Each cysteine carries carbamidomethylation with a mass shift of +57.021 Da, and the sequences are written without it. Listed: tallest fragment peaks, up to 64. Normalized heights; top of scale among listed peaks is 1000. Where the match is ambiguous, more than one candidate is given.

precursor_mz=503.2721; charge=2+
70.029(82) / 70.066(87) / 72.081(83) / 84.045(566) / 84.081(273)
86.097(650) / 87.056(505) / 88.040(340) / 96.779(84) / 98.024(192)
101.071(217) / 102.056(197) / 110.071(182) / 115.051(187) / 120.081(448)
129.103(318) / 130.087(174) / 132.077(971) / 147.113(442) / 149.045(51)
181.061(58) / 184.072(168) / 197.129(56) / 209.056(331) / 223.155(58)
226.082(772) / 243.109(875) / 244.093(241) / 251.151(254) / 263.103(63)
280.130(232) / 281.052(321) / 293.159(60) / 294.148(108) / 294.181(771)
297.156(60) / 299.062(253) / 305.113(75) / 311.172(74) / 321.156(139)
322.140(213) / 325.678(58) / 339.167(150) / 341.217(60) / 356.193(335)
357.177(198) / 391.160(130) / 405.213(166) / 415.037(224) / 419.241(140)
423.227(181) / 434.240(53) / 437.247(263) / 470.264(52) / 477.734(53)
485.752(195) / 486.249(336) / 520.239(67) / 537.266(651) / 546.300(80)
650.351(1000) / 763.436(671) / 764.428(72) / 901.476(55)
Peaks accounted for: 84.045 -> imm E-H2O, 84.081 -> imm K-NH3, 86.097 -> imm L/I, 87.056 -> a1+, 101.071 -> imm Q, 102.056 -> imm E, 120.081 -> imm F, 129.103 -> y1-H2O+, 130.087 -> y1-NH3+, 147.113 -> y1+, 226.082 -> b2-NH3+, 243.109 -> b2+, 244.093 -> internal NE, 294.181 -> y2+, 325.678 -> y5++, 339.167 -> b3-NH3+, 341.217 -> internal LIN, 356.193 -> b3+, 357.177 -> internal INE, 391.160 -> internal NEF, 405.213 -> y3-H2O+, 423.227 -> y3+, 437.247 -> y7-H2O++, 470.264 -> internal LINE, 520.239 -> y4-NH3+, 537.266 -> y4+, 650.351 -> y5+, 763.436 -> y6+
Likeliest peptide: NQLINEFK, very high, 99%
Modifications: none; Formula: C45H72N12O14; Theoretical neutral mass: 1004.5291 Da; Precursor error: +0.5 ppm; Backbone bonds with an ion: 6 of 7; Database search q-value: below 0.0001; Protein match: Small ribosomal subunit protein uS15 (rpsO, P21473); Order not shown by the fragments: N1-Q2

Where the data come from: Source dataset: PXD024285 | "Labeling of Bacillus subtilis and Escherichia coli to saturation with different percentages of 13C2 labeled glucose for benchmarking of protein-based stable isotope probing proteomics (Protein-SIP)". Species listed for the study: Escherichia coli and Bacillus subtilis subsp. subtilis 6051-HGW. Recorded for this sample: strain: ATCC 6051; material: cells; medium: Bacillus minimal medium with glucose; treatment: glucose-2-13C labeling; dose: 0% 13C2 glucose (natural abundance). Peptides were generated by digestion with trypsin. Spectra from Q Exactive Plus, fragmentation method HCD.